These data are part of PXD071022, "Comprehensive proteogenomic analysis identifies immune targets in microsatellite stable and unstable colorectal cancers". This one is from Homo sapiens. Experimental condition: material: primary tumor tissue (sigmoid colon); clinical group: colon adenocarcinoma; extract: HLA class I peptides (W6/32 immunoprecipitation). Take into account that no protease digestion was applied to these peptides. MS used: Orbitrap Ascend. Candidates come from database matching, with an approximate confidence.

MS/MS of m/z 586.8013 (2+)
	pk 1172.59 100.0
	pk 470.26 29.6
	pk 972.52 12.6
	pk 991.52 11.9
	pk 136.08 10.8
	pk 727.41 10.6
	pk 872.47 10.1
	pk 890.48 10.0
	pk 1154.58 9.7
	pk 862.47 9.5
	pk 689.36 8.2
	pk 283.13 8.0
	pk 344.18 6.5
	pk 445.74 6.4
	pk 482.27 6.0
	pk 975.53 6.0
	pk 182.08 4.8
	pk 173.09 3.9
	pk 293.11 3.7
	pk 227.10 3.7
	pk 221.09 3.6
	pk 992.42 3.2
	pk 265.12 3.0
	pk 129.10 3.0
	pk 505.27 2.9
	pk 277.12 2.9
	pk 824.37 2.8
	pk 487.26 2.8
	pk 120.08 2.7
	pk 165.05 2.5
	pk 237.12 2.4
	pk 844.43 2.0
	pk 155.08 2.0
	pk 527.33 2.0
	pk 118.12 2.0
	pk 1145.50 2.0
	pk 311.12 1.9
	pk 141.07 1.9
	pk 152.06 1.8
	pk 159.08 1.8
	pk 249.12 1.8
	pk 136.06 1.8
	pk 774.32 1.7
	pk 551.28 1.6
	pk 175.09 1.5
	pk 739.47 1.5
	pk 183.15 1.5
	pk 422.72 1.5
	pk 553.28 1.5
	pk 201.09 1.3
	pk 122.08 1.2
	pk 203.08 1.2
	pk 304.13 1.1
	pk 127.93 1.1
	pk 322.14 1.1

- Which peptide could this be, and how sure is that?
  - AELREKYTY - very strong

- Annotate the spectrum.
  y1 +Y: 182.08
y2 +T: 283.13
y7: 972.52
y8++ +E: 551.28
b2 +AE: 201.09
b6: 727.41
b7 +Y: 890.48
b7++: 445.74
b8 +T: 991.52
y2-H2O: 265.12
b7-H2O: 872.47
b8-H2O++: 487.26
a2: 173.09
a7: 862.47
prec: 1172.59
int. LREK: 527.33
imm(Y): 136.08

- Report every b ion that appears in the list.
  b2, b6, b7 and b8.